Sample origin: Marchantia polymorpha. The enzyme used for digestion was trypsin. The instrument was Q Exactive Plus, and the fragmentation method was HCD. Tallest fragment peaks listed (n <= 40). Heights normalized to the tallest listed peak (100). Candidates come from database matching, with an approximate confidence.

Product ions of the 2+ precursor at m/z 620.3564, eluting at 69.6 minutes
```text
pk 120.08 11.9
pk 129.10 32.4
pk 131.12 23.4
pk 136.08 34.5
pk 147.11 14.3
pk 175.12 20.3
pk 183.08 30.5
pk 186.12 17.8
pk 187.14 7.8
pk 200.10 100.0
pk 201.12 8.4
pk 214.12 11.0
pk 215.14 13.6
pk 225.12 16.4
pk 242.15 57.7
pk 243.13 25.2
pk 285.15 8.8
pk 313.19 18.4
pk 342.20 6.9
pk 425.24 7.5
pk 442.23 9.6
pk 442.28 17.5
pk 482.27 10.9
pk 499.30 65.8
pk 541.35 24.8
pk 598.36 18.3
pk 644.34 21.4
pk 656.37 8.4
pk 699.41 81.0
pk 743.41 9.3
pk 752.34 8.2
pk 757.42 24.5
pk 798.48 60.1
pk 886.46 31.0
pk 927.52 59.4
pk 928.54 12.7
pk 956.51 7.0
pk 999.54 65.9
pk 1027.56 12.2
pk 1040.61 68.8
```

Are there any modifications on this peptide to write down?
None to report.

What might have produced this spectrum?
AQLEVTVPQVR
Confidence: confident, 99%
Competing matches: none

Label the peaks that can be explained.
175.12 y1
183.08 b2-NH3
200.10 b2
201.12 int(VT)
215.14 int(LE-CO)
225.12 int(LE-H2O)
242.15 int(QL)
243.13 int(LE)
313.19 b3
342.20 int(LEV)
442.23 b4
482.27 y4-NH3
499.30 y4
598.36 y5
699.41 y6
798.48 y7
927.52 y8
1040.61 y9

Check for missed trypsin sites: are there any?
There are none.

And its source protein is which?
Phenylalanine ammonia-lyase (Mp_1g05190, A0AAF6ALP3), residues 296 to 306 (shared; other genes: 1).

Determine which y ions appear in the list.
y1, y4, y5, y6, y7, y8 and y9.

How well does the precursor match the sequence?
Using the theoretical m/z of 620.3564, one obtains an error of 0.0 ppm.